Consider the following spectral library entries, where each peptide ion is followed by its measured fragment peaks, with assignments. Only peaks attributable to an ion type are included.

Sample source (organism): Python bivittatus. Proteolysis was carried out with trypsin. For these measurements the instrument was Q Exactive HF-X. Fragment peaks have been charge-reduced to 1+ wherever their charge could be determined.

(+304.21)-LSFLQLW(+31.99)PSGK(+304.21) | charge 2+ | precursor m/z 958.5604
120.081 6 imm. F
305.214 24 tag ion
390.303 17 a1
418.299 48 b1
451.320 22 y1
505.331 23 b2
508.342 21 y2
595.373 7 y3
624.404 11 a3
634.388 10 b3-H2O
652.399 34 b3
692.426 100 y4
737.488 8 a4
765.483 42 b4
865.546 8 a5
893.470 34 y5-NH3
893.541 50 b5
910.495 24 y5
1006.626 30 b6
1023.578 23 y6
1134.612 8 y7-NH3
1151.636 12 y7
1196.699 14 a7
1224.695 40 b7
1264.722 11 y8
1411.792 6 y9
1498.825 10 y10
1916.109 83 prec
Confidence: good

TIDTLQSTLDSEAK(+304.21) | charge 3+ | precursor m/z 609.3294
187.144 66 a2
189.087 10 int(ST)
199.071 8 int(DT-H2O)
215.139 21 b2
217.082 14 int(DT)
229.118 5 int(ID)
242.150 7 int(LQ)
305.214 21 tag ion
312.155 12 b3-H2O
330.166 14 b3
413.203 11 b4-H2O
431.214 9 b4
451.320 100 y1
458.224 5 int(DTLQ)
522.357 72 y2
526.287 5 b5-H2O
633.389 6 y3-H2O
651.400 9 y3
738.432 11 y4
853.459 11 y5
Confidence: firm

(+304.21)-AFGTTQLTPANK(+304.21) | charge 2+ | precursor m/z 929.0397
305.214 19 tag ion
348.256 9 a1
376.251 36 b1
451.320 24 y1
523.320 16 b2
565.363 16 y2
580.341 9 b3
636.400 6 y3
681.389 12 b4
733.453 100 y4
764.427 4 b5-H2O
782.437 11 b5
834.500 27 y5
910.495 26 b6
947.584 4 y6
1023.579 31 b7
1075.643 4 y7
1096.632 4 a8
1124.627 43 b8
1176.692 5 y8
1334.761 5 y10
Confidence: firm

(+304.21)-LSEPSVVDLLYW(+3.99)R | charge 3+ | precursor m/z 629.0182
136.076 12 imm. Y
157.098 5 int(PS-CO)
159.092 5 imm. W
167.082 14 int(PS-H2O)
175.119 27 y1
185.092 7 int(PS)
305.215 6 tag ion
348.168 16 y2-NH3
365.193 9 y2
390.304 6 a1
418.299 34 b1
487.320 6 b2-H2O
505.331 14 b2
528.257 40 y3
606.379 11 a3
616.364 7 b3-H2O
634.374 100 b3
641.341 16 y4
754.426 48 y5
800.448 78 b5-H2O
818.458 38 b5
869.451 30 y6
899.516 15 b6-H2O
917.526 8 b6
968.520 15 y7
1067.590 6 y8
1131.622 10 b8
1154.616 7 y9
Confidence: good